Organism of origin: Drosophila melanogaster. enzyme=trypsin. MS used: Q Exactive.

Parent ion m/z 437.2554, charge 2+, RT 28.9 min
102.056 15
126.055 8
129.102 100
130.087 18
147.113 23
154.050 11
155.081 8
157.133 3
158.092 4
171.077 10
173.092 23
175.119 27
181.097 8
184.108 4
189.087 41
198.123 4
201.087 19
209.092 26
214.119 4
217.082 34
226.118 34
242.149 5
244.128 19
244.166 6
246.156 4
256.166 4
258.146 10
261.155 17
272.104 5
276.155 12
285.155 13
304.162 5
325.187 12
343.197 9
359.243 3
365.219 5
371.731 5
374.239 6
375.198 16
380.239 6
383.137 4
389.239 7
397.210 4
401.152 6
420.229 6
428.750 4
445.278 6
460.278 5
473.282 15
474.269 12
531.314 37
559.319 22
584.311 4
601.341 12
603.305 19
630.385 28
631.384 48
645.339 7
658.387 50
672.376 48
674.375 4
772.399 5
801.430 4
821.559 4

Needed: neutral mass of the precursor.
It is 872.496 Da, since (m/z − 1.00728) × 2 gives that value.

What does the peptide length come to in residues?
8 residues in total.

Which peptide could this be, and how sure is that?
#1 DKVAALEK	confident

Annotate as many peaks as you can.
102.056 (E immonium) | 129.102 (y1-H2O) | 130.087 (y1-NH3) | 147.113 (y1) | 226.118 (b2-H2O) | 242.149 (internal-VAA) | 244.128 (b2) | 256.166 (internal-AAL) | 258.146 (y2-H2O) | 276.155 (y2) | 325.187 (b3-H2O) | 343.197 (b3) | 389.239 (y3) | 397.210 (b4-NH3) | 460.278 (y4) | 531.314 (y5) | 630.385 (y6)

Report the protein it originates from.
Succinate--CoA ligase [ADP/GDP-forming] subunit alpha, mitochondrial (Scsalpha2, Q9VDW7), residues 296 to 303 (shared; other genes: 1).